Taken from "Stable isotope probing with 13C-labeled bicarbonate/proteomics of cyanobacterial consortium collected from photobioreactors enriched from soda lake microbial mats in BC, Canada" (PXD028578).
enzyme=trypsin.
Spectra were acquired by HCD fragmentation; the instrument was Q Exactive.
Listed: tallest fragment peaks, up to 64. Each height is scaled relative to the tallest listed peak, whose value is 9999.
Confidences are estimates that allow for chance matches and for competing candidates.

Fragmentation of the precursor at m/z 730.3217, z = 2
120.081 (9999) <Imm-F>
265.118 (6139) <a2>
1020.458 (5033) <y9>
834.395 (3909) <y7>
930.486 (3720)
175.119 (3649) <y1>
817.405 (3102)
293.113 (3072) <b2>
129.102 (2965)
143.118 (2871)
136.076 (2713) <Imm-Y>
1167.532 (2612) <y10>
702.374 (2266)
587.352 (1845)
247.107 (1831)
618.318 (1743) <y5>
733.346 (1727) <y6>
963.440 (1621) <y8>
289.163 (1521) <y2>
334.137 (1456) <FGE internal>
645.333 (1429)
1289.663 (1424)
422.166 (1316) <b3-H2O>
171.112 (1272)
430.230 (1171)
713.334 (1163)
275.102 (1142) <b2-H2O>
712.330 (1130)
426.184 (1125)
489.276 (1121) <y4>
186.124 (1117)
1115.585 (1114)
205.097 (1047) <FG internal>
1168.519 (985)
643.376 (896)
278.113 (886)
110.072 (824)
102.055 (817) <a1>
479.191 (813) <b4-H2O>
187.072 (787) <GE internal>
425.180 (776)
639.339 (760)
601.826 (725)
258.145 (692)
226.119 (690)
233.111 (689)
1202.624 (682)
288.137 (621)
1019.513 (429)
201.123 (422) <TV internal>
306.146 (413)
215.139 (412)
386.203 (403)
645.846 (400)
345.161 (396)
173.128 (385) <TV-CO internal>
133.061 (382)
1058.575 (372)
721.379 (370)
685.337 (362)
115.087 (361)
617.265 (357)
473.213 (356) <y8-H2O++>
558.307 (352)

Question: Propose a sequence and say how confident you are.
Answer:
  EYFGETDETVNR (confidence 0.99)

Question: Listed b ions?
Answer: b2.

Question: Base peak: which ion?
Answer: m/z: 120.081 | Ion: Imm-F | Description: the immonium ion of phenylalanine

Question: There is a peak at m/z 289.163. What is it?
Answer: You are looking at y2 at m/z 289.163, which corresponds to the last 2 residues (NR), charge 1+.

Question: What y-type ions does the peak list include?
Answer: y1, y2, y4, y5, y6, y7, y8, y9 and y10.